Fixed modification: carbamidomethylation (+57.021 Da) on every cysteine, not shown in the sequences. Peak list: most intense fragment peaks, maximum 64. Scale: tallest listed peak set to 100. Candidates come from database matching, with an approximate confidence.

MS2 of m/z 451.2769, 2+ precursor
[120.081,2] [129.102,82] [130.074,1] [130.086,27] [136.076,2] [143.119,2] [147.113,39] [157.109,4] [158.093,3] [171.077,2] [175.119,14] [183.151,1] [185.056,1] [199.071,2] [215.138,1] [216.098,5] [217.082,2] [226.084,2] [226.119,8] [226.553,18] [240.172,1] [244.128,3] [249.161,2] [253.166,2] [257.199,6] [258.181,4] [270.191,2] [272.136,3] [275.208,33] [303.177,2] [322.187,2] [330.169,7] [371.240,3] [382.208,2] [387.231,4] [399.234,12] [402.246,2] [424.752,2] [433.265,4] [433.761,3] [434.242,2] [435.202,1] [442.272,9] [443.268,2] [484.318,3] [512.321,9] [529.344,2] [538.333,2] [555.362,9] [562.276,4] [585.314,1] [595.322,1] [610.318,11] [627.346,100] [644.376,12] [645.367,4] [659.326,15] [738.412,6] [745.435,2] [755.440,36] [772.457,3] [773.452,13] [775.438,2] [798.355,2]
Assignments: 147.113 y1 +K, 275.208 y2 +K, 270.191 b2 +RL, 399.234 b3 +E, 512.321 b4 +L, 627.346 b5 +D, 755.440 b6 +K, 129.102 y1-H2O, 130.086 y1-NH3, 257.199 y2-H2O, 258.181 y2-NH3, 253.166 b2-NH3, 382.208 b3-NH3, 610.318 b5-NH3, 738.412 b6-NH3, 371.240 a3, 442.272 prec-H2O++, 244.128 DK internal
Best hit: RLELDKK (very strong, 99%)
Mods: none | Chemical formula: C39H72N12O12 | Calculated mass: 900.5393 Da | Protein match: Carbohydrate ABC transporter substrate-binding protein, CUT1 family (Ferpe_0815, H9UBN8) | Protein's organism: Fervidobacterium pennivorans | Observed mass: 900.539 Da

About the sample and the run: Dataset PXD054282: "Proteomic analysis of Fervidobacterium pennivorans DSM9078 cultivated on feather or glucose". Material from Fervidobacterium pennivorans DSM 9078 was analysed. Sample conditions: strain: DSM 9078; genome: CP003260. Protein digestion was performed with trypsin. Mass spectrometer used: Orbitrap Exploris 480.